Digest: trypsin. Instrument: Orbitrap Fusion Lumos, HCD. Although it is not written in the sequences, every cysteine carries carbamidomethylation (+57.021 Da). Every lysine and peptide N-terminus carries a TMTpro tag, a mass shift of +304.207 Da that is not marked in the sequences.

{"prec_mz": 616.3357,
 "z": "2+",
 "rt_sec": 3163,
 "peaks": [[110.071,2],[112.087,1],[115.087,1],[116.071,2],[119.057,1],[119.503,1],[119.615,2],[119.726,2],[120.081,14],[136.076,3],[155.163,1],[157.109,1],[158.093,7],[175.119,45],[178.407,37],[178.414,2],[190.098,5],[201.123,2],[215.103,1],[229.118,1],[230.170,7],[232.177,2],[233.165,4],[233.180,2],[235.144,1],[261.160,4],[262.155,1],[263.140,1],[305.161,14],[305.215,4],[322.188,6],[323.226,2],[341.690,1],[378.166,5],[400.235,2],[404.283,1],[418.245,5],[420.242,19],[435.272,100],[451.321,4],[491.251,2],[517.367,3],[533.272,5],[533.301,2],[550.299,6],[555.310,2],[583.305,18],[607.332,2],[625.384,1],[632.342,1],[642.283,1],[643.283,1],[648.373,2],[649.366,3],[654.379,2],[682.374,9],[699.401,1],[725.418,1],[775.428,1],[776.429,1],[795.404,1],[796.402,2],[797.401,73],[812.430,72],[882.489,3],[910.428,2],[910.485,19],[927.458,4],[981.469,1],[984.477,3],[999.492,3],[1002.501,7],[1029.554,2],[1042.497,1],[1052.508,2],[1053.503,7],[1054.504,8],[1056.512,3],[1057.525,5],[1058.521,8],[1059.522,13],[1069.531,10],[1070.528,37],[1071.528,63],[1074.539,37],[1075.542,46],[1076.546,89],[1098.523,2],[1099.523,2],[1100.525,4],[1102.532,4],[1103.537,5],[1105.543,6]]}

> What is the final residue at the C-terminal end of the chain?
Arginine, R.

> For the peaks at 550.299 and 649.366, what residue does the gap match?
A gap of 99.067 fits valine (V), residue mass 99.068.

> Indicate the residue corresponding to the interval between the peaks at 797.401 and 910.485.
It works out to 113.084, which fits leucine or isoleucine (L/I) (residue mass 113.084).

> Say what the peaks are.
175.119 (y1+) | 322.188 (y2+) | 435.272 (y3+) | 550.299 (y4+) | 649.366 (y5+) | 812.430 (y6+) | 420.242 (b1+) | 583.305 (b2+) | 682.374 (b3+) | 797.401 (b4+) | 910.485 (b5+) | 157.109 (y1-H2O+) | 158.093 (y1-NH3+) | 305.161 (y2-NH3+) | 418.245 (y3-NH3+) | 533.272 (y4-NH3+) | 632.342 (y5-NH3+) | 795.404 (y6-NH3+) | 555.310 (a2+) | 654.379 (a3+) | 882.489 (a5+) | 607.332 (prec-H2O++) | 201.123 (internal-DL-CO) | 215.103 (internal-VD) | 229.118 (internal-DL) | 233.165 (internal-LF-CO) | 235.144 (internal-YV-CO) | 261.160 (internal-LF) | 263.140 (internal-YV) | 378.166 (internal-YVD) | 491.251 (internal-YVDL) | 112.087 (immonium R-NH3) | 120.081 (immonium F) | 136.076 (immonium Y) | 305.215 (intact tag)

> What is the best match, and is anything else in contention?
  DYVDLFR, 0.99

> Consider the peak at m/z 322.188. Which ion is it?
m/z 322.188, ion y2+, the last 2 residues (FR), charge 1+.

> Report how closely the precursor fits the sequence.
The calculated m/z comes out at 616.3357, for an error of -0.1 ppm.

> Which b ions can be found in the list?
b1, b2, b3, b4 and b5.